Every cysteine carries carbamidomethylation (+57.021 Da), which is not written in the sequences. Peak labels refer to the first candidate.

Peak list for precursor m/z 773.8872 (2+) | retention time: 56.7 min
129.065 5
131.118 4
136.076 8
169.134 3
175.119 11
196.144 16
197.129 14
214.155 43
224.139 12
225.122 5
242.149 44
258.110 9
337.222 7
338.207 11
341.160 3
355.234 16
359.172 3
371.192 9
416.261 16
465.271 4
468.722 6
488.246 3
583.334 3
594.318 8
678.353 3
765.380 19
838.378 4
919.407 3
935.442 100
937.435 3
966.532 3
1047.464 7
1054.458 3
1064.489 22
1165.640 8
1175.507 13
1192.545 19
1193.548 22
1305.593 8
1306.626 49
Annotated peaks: 175.119 [y1] | 416.261 [y3] | 678.353 [y5] | 838.378 [y6] | 935.442 [y7] | 1064.489 [y8] | 1192.545 [y9] | 242.149 [b2] | 355.234 [b3] | 1047.464 [y8-NH3] | 1175.507 [y9-NH3] | 224.139 [b2-H2O] | 225.122 [b2-NH3] | 337.222 [b3-H2O] | 338.207 [b3-NH3] | 594.318 [b5-H2O] | 214.155 [a2] | 765.380 [prec-NH3 2+] | 258.110 [internal QE] | 371.192 [internal LQE] | 1193.548 [y9 iso1]
Top candidate: QILQEPCFDQLR [secure, 99%]
Formula: C67H107N19O21S
Precursor mass error: -0.7 ppm
Intensity explained: 73%
Species: Sordaria macrospora
Observed mass: 1545.760 Da
Stretches of unproven order: Q1-I2, F8-D9, Q10-L11

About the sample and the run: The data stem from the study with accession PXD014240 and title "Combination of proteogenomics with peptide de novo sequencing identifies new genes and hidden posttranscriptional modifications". Material from Sordaria macrospora was analysed. Conditions of this sample: strain: R19027 (wild type); genotype: wild type; genome: PRJNA391581; material: mycelium; time: 7 days; medium: BMM liquid medium; method: trypsin digestion, pH 8. Proteins were proteolysed with trypsin.